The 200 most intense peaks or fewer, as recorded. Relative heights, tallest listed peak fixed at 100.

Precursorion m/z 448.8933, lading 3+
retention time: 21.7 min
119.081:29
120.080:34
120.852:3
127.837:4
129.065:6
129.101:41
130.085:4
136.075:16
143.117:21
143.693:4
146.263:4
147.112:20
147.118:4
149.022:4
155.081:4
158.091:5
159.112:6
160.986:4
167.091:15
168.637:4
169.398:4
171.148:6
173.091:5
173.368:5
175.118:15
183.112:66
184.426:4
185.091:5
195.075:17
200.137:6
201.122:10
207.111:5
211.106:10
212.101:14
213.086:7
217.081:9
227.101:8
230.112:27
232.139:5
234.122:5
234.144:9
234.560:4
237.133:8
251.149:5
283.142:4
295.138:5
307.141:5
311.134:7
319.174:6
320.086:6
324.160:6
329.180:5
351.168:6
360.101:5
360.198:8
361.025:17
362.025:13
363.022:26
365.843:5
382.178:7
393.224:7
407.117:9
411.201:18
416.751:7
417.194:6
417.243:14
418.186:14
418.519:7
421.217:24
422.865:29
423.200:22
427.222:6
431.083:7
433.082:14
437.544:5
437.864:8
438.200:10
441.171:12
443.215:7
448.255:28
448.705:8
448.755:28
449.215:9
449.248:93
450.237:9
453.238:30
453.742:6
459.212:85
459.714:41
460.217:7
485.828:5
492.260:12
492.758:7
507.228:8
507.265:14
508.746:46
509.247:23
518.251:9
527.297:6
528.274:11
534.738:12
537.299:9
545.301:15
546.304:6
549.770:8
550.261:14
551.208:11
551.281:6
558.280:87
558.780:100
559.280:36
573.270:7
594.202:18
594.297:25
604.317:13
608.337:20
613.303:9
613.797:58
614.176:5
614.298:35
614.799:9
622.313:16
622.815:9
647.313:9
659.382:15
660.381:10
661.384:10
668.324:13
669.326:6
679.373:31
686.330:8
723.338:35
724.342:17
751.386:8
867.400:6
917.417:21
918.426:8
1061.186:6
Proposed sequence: TQVVH[+57.0215]ESFQGR
Confidence in the match: 90%
Also possible: none close
Elemental formula: C57H89N19O19
Theoretical neutral mass: 1343.6582 Da
Error: -0.1 ppm
Share of listed intensity explained: 42%
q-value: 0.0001
Protein: Myelin-associated glycoprotein (MAG, P20916)
Residues the ladder does not order: none
Fragment ions: 120.080 [F immonium], 158.091 [y1-NH3], 175.118 [y1], 212.101 [b2-H2O], 213.086 [b2-NH3], 230.112 [b2], 232.139 [y2], 329.180 [b3], 360.198 [y3], 393.224 [int VVH[+57.0215]], 423.200 [int VH[+57.0215]E], 443.215 [p-NH3(3+)], 459.212 [y7(2+)], 459.714 [y7(2+) M+1], 460.217 [y7(2+) M+2], 507.265 [y4], 508.746 [y8(2+)], 509.247 [y8(2+) M+1], 549.770 [y9-NH3(2+)], 558.280 [y9(2+)], 558.780 [y9(2+) M+1], 559.280 [y9(2+) M+2], 594.297 [y5], 604.317 [b5-H2O], 613.303 [y10-H2O(2+)], 613.797 [y10-NH3(2+)], 614.298 [y10-NH3(2+) M+1], 614.799 [y10-NH3(2+) M+2], 622.313 [y10(2+)], 622.815 [y10(2+) M+1], 723.338 [y6], 724.342 [y6 M+1], 917.417 [y7], 918.426 [y7 M+1]

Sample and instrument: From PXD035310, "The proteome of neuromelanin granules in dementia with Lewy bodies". Source species: Homo sapiens. Digest: trypsin. Data were collected with HCD fragmentation on Orbitrap Fusion Lumos.